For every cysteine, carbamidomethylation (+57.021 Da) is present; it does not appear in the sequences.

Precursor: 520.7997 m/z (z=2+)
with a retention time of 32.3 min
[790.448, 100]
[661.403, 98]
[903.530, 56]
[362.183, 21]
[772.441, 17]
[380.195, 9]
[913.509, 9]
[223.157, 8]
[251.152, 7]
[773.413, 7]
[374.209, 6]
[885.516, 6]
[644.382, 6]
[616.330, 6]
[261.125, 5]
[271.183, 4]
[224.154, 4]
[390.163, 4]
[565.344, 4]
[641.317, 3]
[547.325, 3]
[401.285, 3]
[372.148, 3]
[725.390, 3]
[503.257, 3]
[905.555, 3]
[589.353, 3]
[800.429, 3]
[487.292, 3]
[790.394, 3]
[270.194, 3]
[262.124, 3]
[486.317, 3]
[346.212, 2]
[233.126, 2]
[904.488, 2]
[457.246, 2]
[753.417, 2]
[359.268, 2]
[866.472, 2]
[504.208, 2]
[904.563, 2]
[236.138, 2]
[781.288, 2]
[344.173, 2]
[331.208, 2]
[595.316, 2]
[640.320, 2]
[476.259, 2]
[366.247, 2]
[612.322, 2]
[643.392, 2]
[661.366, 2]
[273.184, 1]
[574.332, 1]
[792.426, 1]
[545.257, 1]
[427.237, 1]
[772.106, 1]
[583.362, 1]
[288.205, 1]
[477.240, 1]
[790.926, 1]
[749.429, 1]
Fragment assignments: 288.205 = y2 +LR; 401.285 = y3 +I; 661.403 = y5 +PY; 331.208 = y5^2; 790.448 = y6 +E; 903.530 = y7 +I; 251.152 = b2 +HI; 380.195 = b3 +E; 477.240 = b4 +P; 640.320 = b5 +Y; 866.472 = b7 +IL; 270.194 = y2-H2O; 547.325 = y4-NH3; 644.382 = y5-NH3; 772.441 = y6-H2O; 773.413 = y6-NH3; 885.516 = y7-H2O; 362.183 = b3-H2O; 223.157 = a2; 261.125 = internal PY; 374.209 = internal PYI; 487.292 = internal PYIL
Best hit: HIEPYILR
Assignment confidence: 99%
Close rivals: nothing close
Modified residues: none
Theoretical neutral mass: 1039.5815 Da
Explained intensity: 78%
Order not fixed by the main ion series: none

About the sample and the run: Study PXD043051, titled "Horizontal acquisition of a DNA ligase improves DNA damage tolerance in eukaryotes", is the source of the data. The sample was sourced from Adineta vaga. Sample details: material: whole animal soluble protein extract. Digested with trypsin. Data acquired on timsTOF Pro.